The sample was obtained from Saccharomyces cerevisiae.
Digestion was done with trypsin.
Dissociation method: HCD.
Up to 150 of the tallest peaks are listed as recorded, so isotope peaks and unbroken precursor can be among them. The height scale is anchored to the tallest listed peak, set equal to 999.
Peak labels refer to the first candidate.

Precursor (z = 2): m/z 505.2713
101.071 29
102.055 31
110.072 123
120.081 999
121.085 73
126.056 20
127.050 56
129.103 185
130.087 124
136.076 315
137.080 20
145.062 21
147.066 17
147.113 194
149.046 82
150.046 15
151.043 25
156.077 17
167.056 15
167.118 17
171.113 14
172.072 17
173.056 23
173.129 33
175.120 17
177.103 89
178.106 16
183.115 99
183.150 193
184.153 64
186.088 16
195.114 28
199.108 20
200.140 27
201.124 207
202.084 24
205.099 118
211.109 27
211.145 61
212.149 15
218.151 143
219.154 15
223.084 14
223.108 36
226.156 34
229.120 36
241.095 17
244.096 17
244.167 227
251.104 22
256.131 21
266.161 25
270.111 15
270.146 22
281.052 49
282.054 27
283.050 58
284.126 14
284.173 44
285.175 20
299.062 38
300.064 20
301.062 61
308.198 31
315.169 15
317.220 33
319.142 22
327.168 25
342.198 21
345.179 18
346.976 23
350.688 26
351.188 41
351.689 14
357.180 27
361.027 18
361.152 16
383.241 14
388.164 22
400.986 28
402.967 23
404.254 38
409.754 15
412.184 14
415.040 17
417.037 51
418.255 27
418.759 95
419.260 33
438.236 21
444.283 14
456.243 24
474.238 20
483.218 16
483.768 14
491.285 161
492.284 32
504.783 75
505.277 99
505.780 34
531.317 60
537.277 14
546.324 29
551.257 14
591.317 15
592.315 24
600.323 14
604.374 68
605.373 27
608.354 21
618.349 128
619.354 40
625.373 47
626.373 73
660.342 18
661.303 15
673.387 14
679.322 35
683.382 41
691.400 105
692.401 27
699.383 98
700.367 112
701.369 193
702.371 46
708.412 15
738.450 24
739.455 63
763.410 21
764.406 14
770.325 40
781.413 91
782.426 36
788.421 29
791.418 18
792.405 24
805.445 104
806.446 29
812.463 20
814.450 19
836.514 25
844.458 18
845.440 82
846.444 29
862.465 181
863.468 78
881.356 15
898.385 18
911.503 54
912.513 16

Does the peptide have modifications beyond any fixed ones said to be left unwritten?
No.

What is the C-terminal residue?
K, that is, lysine.

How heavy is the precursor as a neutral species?
The expression (m/z − 1.00728) × 2 evaluates to 1008.528 Da.

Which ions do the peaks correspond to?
{"147.113": "y1 +K", "218.151": "y2 +A", "317.220": "y3 +V", "404.254": "y4 +S", "491.285": "y5 +S", "604.374": "y6 +I", "691.400": "y7 +S", "805.445": "y8 +N", "862.465": "y9 +G", "205.099": "b2 +FG", "319.142": "b3 +N", "129.103": "y1-H2O", "130.087": "y1-NH3", "200.140": "y2-H2O", "201.124": "y2-NH3", "673.387": "y7-H2O", "788.421": "y8-NH3", "844.458": "y9-H2O", "845.440": "y9-NH3", "388.164": "b4-H2O", "177.103": "a2", "171.113": "VA internal", "172.072": "GN internal", "202.084": "NS internal", "315.169": "NSI internal", "345.179": "SSVA internal", "120.081": "Imm-F", "121.085": "Imm-F isotope", "178.106": "a2 isotope", "219.154": "y2 isotope", "492.284": "y5 isotope", "605.373": "y6 isotope", "692.401": "y7 isotope", "806.446": "y8 isotope", "846.444": "y9-NH3 isotope", "863.468": "y9 isotope"}

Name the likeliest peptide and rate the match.
FGNSISSVAK
Probability: 0.99
Apparently also in the isolation window: GDPIEIVHK, 2+, precursor 504.28. Ions: b2 173.056, b3 270.111, y2 284.173, y3 383.241, y5 625.373, y6 738.450